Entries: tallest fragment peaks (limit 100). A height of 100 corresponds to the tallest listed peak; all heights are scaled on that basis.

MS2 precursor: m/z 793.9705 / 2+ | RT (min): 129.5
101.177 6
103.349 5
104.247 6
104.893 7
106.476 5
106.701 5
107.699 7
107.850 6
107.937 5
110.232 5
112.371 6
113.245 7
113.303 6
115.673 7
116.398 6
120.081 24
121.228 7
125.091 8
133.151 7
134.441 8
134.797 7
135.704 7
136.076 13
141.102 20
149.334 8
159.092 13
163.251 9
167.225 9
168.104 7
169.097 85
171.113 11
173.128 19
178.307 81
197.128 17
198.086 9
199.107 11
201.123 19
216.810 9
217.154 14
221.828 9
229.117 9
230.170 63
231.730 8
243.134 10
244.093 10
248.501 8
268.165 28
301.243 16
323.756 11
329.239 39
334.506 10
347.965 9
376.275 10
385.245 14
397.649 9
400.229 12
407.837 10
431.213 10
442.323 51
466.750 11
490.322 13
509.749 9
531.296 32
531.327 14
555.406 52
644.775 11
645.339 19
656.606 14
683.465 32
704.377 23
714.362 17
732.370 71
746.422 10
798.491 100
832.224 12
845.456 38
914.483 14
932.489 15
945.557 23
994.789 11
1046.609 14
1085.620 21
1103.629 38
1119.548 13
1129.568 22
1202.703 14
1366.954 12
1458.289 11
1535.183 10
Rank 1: [TMT6plex]-VILQDFTGVPAVV - 99%
Modified residues: a TMT 6/10/11-plex tag on the N-terminus
Formula: C72[13C]4H124N15[15N]O20
Calculated monoisotopic mass: 1585.9282 Da
Explained intensity: 35%
Bond coverage: 10 of 12
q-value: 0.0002
From protein: Cytoplasmic aconitate hydratase (Aco1, P28271)
Peptide ends: one end was not made by the enzyme
Order not fixed by the main ion series: P10-A11
Annotation: 798.491 = b5; 230.170 = intact tag; 555.406 = b3; 442.323 = b2; 329.239 = b1; 1103.629 = b8; 683.465 = b4; 268.165 = int(VPA); 120.081 = immonium F; 945.557 = b6; 1085.620 = b8-H2O; 301.243 = a1; 385.245 = y4; 217.154 = y2; 1202.703 = b9; 1046.609 = b7

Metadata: Sample: Mus musculus. Recorded for this sample: material: jejunal tissue. The enzyme used for digestion was trypsin. Setup: Orbitrap Fusion Lumos, HCD.